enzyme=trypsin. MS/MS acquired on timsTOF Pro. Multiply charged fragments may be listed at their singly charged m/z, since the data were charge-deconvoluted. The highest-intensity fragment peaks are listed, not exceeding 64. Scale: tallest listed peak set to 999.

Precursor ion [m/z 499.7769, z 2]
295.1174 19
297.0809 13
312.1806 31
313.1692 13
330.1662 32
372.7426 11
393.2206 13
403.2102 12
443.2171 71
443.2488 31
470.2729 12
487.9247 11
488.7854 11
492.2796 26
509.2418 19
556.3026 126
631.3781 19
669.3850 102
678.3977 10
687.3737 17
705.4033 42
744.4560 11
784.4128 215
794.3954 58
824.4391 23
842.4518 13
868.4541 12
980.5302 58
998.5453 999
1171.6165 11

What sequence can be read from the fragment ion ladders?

Precursor: m/z 499.7769; charge: 2+; neutral mass: 997.539 Da.

y series, C-terminal residue first, counted from water plus a proton (19.018):
y2 312.1806: +293.1628 = a gap (could be H + R, in either order)
y3 443.2171: +131.0365 = M
y4 556.3026: +113.0855 = L/I
y5 669.3850: +113.0824 = L/I
y6 784.4128: +115.0278 = D
Going from the last y ion to the whole peptide (MH+): 214.13 = a gap (could be L/I + T, in either order)

b series (read from the N-terminus; start 1.007, a proton):
b ion 330.1662: +329.1589 = residues not identified by this step
b ion 443.2488: +113.0826 = L/I
b ion 687.3737: +244.1249 = a gap (could be F + P, or L/I + M, in either order)
b ion 824.4391: +137.0654 = H
Remainder from the last b ion to MH+ minus water: 156.10 = R

The steps fix <gap 214.13>DLLMHR, where a mass stands for residues that they leave open. L is written for L/I.

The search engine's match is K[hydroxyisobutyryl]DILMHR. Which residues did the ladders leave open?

214.13 Da is K[hydroxyisobutyryl], whose residues add up to 214.132.
The whole peptide comes to 997.538 Da, against 997.539 measured.

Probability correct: 0.90
Ions assigned: 998.5453 -> precursor; 784.4128 -> y6; 556.3026 -> y4; 669.3850 -> y5; 443.2171 -> y3; 330.1662 -> b2; 312.1806 -> y2; 443.2488 -> b3; 824.4391 -> b6; 687.3737 -> b5